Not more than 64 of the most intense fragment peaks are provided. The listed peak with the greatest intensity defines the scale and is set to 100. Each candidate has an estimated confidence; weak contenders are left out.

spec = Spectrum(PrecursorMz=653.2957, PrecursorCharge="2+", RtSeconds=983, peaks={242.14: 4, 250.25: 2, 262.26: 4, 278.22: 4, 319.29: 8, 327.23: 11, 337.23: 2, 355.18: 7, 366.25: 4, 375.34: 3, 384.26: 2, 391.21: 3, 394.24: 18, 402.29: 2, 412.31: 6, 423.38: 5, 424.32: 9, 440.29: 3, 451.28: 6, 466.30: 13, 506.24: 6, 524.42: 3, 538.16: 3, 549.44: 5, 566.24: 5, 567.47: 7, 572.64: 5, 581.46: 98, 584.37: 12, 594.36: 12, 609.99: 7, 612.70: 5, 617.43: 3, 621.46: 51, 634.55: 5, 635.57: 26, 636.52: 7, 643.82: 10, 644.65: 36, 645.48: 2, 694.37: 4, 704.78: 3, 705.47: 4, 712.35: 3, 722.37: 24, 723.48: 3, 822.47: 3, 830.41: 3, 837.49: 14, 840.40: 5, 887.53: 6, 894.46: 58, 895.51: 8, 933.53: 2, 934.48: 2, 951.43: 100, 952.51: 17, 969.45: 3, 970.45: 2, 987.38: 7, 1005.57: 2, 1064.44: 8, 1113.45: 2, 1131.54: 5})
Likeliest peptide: SGPLGGDQQM[Oxidation]GSR (0.99)
Mods: oxidation on M10
Calculated monoisotopic mass: 1304.5779 Da
Matched intensity: 73%
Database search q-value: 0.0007
Source protein: Methylglyoxal synthase (mgsA, A0A415M443)
Protein positions: 66-78
Taxon: Bacteroides thetaiotaomicron
Peak assignments: 242.14 is b3; 262.26 is y2; 319.29 is y3; 327.23 is a4; 337.23 is b4-H2O; 355.18 is b4; 384.26 is a5; 394.24 is b5-H2O; 412.31 is b5; 451.28 is b6-H2O; 466.30 is y4; 566.24 is b7-H2O; 581.46 is y11 2+; 584.37 is b7; 594.36 is y5; 609.99 is y12 2+; 644.65 is precursor-H2O 2+; 694.37 is b8-H2O; 705.47 is y6-NH3; 712.35 is b8; 722.37 is y6; 723.48 is y6 M+1; 822.47 is b9-H2O; 837.49 is y7; 840.40 is b9; 894.46 is y8; 895.51 is y8 M+1; 933.53 is y9-H2O; 934.48 is y9-NH3; 951.43 is y9; 952.51 is y9 M+1; 969.45 is b10-H2O; 987.38 is b10; 1113.45 is b12-H2O; 1131.54 is b12

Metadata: Biological source: Bacteroides thetaiotaomicron. Sample conditions: strain: 3731. The peptides come from proteins digested with trypsin. Fragmentation by CID; spectra measured on LTQ Orbitrap Classic. Expect fragment mass errors of up to 0.5 m/z.